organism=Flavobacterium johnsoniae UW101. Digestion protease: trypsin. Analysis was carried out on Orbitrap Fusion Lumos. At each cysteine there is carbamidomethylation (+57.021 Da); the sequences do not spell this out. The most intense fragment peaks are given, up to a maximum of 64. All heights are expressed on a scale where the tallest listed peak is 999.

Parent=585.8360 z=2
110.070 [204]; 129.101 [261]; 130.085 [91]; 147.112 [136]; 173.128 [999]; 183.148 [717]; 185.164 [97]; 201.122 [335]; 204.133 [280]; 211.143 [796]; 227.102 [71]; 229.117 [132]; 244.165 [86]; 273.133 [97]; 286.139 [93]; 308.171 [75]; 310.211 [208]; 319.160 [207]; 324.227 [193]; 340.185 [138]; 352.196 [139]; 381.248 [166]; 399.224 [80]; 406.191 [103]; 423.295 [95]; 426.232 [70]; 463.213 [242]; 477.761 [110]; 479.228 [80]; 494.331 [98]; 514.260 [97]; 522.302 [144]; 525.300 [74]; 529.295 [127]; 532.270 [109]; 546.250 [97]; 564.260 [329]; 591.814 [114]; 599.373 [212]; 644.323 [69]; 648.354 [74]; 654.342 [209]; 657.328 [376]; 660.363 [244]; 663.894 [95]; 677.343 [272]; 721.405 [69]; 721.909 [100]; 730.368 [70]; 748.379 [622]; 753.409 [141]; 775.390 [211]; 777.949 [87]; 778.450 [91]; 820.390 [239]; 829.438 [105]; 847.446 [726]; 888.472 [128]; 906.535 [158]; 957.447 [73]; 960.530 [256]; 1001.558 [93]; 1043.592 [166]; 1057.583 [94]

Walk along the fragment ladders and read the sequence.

The precursor has m/z 585.8360 and charge 2+, which gives a neutral mass of 1169.657 Da.

Reading from the C-terminal end, the y series starts at water plus a proton (19.018):
y1 147.112: +128.094 = K
y2 204.133: +57.021 = G
y3 319.160: +115.027 = maybe D
y4 406.191: +87.031 = S
y5 463.213: +57.022 = G
y6 564.260: +101.047 = T
y7 677.343: +113.083 = L/I
y8 748.379: +71.036 = A
y9 847.446: +99.067 = V
y10 960.530: +113.084 = L/I
y11 1057.583: +97.053 = P
Step from the final y ion to the whole peptide (MH+): 113.08 = L/I

With a proton (1.007) as the starting point, the b ladder from the N-terminus reads:
b2 211.143: +210.136 = a gap consistent with L/I + P
b3 324.227: +113.084 = L/I
b4 423.295: +99.068 = V
b5 494.331: +71.036 = A

Result: LPLVALTGS<gap 115.027>GK, incomplete where a mass is shown. Leu and Ile weigh the same, so both are written L.

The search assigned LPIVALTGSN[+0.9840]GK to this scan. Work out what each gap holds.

115.027: N[+0.9840], 115.027 by calculation
Calculated mass 1169.666 Da; observed 1169.657 Da.

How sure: 0.99
Peak labels: 129.101 = y1-H2O | 130.085 = y1-NH3 | 147.112 = y1 | 183.148 = a2 | 204.133 = y2 | 211.143 = b2 | 310.211 = internal-PIV | 319.160 = y3 | 324.227 = b3 | 381.248 = internal-PIVA | 406.191 = y4 | 423.295 = b4 | 463.213 = y5 | 494.331 = b5 | 529.295 = y11++ | 546.250 = y6-H2O | 564.260 = y6 | 677.343 = y7 | 730.368 = y8-H2O | 748.379 = y8 | 829.438 = y9-H2O | 847.446 = y9 | 960.530 = y10 | 1057.583 = y11